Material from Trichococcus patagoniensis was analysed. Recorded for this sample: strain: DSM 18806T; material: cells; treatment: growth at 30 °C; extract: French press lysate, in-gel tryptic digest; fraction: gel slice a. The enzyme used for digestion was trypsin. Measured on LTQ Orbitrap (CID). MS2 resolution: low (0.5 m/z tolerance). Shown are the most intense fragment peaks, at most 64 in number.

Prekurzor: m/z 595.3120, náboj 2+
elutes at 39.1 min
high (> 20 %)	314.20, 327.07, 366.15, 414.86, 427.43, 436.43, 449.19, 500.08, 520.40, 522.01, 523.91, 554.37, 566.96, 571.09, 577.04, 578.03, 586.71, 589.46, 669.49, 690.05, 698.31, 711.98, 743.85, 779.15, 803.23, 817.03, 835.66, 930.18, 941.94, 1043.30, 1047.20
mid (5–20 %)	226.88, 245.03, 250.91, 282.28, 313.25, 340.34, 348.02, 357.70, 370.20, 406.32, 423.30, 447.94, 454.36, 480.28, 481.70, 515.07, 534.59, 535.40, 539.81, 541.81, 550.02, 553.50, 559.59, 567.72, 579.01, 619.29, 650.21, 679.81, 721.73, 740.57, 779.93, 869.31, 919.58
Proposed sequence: AADEIADMLIK, 0.99
Molecular formula: C51H88N12O18S
Theoretical neutral mass: 1188.6060 Da
Share of listed intensity explained: 30%
Protein: Formate acetyltransferase (C8U37_10680, A0A2T5IM95)
Residues: 565-575
Neutral mass: 1188.609 Da
Residues the ladder does not order: D3-E4, D7-M8
Ions assigned: 500.08 = b5, 523.91 = y9++, 559.59 = y10++, 571.09 = b6, 690.05 = y6, 803.23 = y7, 817.03 = b8, 930.18 = b9, 1043.30 = b10, 1047.20 = y9